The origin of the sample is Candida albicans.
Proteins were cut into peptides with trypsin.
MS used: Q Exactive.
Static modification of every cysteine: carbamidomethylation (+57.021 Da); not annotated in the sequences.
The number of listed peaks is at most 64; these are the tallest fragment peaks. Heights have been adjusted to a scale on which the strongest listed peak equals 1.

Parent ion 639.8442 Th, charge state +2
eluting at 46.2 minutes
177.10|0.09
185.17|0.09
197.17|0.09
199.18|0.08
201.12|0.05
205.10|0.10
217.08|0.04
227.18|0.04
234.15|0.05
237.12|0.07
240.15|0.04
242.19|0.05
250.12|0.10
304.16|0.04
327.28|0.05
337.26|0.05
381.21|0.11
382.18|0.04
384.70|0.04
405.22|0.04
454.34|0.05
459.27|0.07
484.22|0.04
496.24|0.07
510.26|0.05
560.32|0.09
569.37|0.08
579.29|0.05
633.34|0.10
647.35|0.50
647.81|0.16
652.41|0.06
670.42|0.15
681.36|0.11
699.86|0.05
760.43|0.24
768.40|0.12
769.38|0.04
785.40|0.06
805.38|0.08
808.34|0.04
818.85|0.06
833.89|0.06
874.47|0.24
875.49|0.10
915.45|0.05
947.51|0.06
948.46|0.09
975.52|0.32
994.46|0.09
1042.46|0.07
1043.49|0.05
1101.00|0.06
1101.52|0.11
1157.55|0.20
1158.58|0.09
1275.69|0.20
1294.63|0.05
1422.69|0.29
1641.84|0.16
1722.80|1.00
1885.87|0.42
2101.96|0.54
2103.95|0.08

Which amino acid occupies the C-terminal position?
Arginine, written R.

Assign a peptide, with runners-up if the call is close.
GFVTNLSTGNLR, confident, 99%

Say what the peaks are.
459.27 = y4+, 560.32 = y5+, 647.35 = y6+, 760.43 = y7+, 874.47 = y8+, 975.52 = y9+, 205.10 = b2+, 304.16 = b3+, 405.22 = b4+, 177.10 = a2+
Likely also present: KIIVDTYGGWGAHGGGAFSGKDFSK/4 at m/z 639.57, with 234.15 = y2+, 242.19 = b2+, 381.21 = y3+, 454.34 = b4+, 569.37 = b5+, 681.36 = y6+, 915.45 = y8+, 1157.55 = y12+, 1722.80 = y18+, 1885.87 = y19+